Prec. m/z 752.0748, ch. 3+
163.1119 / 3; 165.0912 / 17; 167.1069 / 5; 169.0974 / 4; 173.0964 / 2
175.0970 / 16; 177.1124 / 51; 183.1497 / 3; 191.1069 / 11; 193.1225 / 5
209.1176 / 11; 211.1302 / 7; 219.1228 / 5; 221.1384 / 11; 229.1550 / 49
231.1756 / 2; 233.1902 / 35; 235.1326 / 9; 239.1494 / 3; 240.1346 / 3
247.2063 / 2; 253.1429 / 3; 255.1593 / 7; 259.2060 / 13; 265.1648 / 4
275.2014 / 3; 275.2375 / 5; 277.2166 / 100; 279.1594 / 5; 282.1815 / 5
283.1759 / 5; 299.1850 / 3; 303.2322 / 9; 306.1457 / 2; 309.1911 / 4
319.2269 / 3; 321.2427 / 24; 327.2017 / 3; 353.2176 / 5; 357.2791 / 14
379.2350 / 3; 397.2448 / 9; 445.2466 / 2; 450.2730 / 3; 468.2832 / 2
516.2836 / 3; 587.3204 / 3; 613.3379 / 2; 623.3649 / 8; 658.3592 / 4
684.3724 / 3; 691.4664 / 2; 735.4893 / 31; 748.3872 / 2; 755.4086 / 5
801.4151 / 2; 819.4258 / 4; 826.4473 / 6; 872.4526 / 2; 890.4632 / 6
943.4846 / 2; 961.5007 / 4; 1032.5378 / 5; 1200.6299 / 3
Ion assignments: y2 +PL at 229.1550; y4 +PA at 397.2448; y5 +A at 468.2832; b3 +AAP at 240.1346; b4 +L at 353.2176; b8 at 819.4258; b9 +A at 890.4632; b10 +A at 961.5007; b11 +A at 1032.5378; b13 +PA at 1200.6299; y3-H2O at 282.1815; y4-H2O at 379.2350; b8-H2O at 801.4151; b9-H2O at 872.4526; b10-H2O at 943.4846
Match: AAPLTTTYAAAPAPLAYAAAPAPL
How sure: probable, 90%
Molecular formula: C106H164N24O30
Theoretical neutral mass: 2253.2045 Da
Error: -0.9 ppm
Share of listed intensity explained: 18%
Backbone bonds with an ion: 10 of 23
Taxon: Drosophila melanogaster
Neutral mass: 2253.203 Da
Termini: one end was not made by the enzyme
Order not fixed by the main ion series: A1-P3, T5-Y8, P12-A13, P14-A19, P21-A22, P23-L24

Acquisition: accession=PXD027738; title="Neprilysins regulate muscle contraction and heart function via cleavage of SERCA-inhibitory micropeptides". Organism of origin: Drosophila melanogaster. The study asks how the Drosophila endopeptidase Neprilysin 4 (Nep4) regulates SERCA-inhibitory Sarcolamban micropeptides, and through them muscle contraction and heart function. In this dataset, anti-GFP pull-downs from third instar larvae expressing GFP-tagged Nep4 in muscle were run to find interaction partners. Label-free quantification was planned against GFP-only control genotypes. Experimental condition: material: third instar larvae; genotype: mef2-Gal4 > UAS-Nep4A::roGFP (muscle overexpression of GFP-tagged Nep4); treatment: bait: Nep4A::roGFP; extract: anti-GFP pull-down, on-bead tryptic digest. Digestion of the proteins employed trypsin. Mass spectrometer: Q Exactive.